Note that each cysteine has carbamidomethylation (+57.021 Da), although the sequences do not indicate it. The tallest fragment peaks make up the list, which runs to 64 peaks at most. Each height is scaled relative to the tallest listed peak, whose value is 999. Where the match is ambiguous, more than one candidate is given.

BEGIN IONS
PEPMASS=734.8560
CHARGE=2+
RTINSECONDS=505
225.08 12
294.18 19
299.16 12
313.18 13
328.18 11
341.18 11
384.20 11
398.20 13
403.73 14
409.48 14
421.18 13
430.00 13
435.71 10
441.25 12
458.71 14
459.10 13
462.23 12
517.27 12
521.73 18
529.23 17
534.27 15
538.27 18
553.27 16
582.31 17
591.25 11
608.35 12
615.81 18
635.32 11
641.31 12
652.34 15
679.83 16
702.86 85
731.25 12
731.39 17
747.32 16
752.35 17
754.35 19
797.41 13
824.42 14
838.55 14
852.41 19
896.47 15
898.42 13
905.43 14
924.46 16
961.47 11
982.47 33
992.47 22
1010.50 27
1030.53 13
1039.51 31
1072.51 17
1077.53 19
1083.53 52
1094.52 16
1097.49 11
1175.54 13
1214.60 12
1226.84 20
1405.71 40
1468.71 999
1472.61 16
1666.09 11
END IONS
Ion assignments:
| m/z | ion |
|---|---|
| 294.18 | y2 |
| 458.71 | b8++ |
| 529.23 | b10-NH3++ |
| 582.31 | y10-H2O++ |
| 591.25 | b5 |
| 702.86 | prec-CH4SO++ |
| 898.42 | b8-H2O |
| 1010.50 | b10-CH4SO |
| 1175.54 | b11 |
| 1468.71 | prec |
Sequence: AESM[Oxidation]RPEVASTFK, very likely
Molecular formula: C62H101N17O22S
Precursor error: -3.6 ppm
Bonds covered: 3 of 12
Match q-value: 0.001
Taxon: Halobacterium salinarum

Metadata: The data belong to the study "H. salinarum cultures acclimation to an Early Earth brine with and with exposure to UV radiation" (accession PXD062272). The sample is from Halobacterium salinarum NRC-1. Recorded for this sample: strain: NRC-1; material: cell envelope extract; extract: cell envelope proteins, tryptic digest. Protease for the digest: trypsin. Instrument = maXis.